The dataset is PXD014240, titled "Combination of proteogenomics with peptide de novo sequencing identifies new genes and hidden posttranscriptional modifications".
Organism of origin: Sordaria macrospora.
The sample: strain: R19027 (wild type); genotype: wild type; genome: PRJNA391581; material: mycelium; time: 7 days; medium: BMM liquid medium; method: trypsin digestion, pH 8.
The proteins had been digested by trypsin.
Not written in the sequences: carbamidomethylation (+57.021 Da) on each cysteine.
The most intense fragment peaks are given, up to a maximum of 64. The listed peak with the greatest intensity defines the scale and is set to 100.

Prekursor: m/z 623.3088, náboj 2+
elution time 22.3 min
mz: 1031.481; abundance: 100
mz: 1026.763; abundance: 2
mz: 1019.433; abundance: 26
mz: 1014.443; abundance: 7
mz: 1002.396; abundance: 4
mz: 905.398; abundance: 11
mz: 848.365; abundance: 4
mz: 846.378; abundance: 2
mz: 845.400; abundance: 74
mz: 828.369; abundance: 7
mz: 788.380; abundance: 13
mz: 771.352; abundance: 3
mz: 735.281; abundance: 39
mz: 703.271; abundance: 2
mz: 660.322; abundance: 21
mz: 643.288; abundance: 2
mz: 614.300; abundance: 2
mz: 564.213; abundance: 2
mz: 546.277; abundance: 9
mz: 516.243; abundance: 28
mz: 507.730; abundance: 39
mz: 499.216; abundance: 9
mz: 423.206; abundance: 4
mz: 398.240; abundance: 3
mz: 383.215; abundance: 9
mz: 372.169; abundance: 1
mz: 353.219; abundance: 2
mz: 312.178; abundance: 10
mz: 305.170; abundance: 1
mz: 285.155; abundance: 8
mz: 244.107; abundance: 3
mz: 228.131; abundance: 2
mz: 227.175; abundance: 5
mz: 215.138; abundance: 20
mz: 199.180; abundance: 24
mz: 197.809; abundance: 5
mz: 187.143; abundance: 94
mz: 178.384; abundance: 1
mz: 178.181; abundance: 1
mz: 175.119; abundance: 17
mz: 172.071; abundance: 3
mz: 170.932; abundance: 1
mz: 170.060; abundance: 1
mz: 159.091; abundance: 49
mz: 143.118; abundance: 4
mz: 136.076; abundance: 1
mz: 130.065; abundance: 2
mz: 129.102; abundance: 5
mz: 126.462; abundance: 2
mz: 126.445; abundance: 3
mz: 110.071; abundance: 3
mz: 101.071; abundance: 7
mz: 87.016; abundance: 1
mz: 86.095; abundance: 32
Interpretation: TIWGQNYAHR
Estimated confidence: confident, 99%
Elemental formula: C56H80N18O15
Calculated monoisotopic mass: 1244.6051 Da
Matched intensity: 75%
Bond coverage: 8 of 9
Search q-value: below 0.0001
Species: Sordaria macrospora
Peak assignments: 86.095: immonium L/I | 101.071: immonium Q | 110.071: immonium H | 136.076: immonium Y | 159.091: immonium W | 175.119: y1 | 187.143: a2 | 215.138: b2 | 244.107: internal-WG | 312.178: y2 | 372.169: internal-WGQ | 383.215: y3 | 423.206: y7 2+ | 507.730: y8-NH3 2+ | 516.243: y8 2+ | 546.277: y4 | 614.300: prec-H2O 2+ | 643.288: y5-NH3 | 660.322: y5 | 771.352: y6-NH3 | 788.380: y6 | 828.369: y7-NH3 | 845.400: y7 | 846.378: b7-NH3 | 1031.481: y8